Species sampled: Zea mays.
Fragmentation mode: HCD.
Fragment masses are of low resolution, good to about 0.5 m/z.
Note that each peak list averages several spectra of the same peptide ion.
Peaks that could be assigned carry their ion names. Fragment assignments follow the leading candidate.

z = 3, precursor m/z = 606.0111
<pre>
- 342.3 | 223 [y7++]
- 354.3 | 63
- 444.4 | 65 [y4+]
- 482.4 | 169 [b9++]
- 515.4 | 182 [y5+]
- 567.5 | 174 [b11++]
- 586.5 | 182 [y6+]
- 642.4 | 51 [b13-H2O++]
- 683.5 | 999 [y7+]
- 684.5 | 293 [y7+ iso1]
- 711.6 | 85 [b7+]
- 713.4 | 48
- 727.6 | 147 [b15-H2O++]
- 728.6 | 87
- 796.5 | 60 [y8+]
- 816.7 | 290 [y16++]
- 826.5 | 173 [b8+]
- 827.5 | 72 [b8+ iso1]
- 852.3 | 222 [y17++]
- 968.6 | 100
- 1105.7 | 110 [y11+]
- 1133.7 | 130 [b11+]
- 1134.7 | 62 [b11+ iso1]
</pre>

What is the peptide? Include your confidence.
LAAALRDDHGLPAAVVAR
Assignment confidence: 99%

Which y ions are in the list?
y4, y5, y6, y7, y8, y11, y16 and y17.

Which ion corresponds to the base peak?
The peak at m/z 683.5 comes from y7+, that is, the last 7 residues (PAAVVAR), charge 1+.

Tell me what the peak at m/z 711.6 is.
m/z 711.6 = b7+; the first 7 residues (LAAALRD), charge 1+.

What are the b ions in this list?
b7, b8, b9 and b11.